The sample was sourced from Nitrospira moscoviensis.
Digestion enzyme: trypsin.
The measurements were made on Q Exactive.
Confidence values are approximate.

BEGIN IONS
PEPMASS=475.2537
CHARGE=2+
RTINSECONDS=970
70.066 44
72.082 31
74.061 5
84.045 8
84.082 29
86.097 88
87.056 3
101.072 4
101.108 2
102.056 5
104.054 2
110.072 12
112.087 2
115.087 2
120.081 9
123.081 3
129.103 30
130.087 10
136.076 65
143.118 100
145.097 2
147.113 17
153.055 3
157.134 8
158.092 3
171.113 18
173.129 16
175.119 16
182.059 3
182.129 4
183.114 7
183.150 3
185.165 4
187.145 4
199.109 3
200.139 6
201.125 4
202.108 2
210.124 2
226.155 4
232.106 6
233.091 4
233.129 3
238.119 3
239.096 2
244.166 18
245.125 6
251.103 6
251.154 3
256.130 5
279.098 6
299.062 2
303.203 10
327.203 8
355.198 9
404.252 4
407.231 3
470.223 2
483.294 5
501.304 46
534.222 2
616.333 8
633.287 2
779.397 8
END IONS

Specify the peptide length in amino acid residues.
It contains 9 residues.

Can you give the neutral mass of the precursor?
948.493 Da, the result of (m/z minus 1.00728) times 2.

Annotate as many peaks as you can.
147.11 (y1); 303.20 (y3); 404.25 (y4); 501.30 (y5); 251.15 (y5²⁺); 616.33 (y6); 779.40 (y7); 171.11 (b2); 129.10 (y1-H2O); 130.09 (y1-NH3); 483.29 (y5-H2O); 143.12 (a2); 199.11 (int(PT)); 238.12 (int(PTG-H2O)); 251.10 (int(YD-CO)); 256.13 (int(PTG)); 279.10 (int(YD)); 355.20 (int(PTGV)); 70.07 (imm(P)); 72.08 (imm(V)); 74.06 (imm(T)); 84.08 (imm(K-NH3)); 86.10 (imm(L/I)); 101.11 (imm(K)); 136.08 (imm(Y))

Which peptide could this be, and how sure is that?
GLYDPTGVK
Reliability: secure, 99%
Alternative assignments: n/a

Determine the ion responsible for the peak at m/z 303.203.
Peak m/z 303.203 -> y3: the last 3 residues (GVK), charge 1+.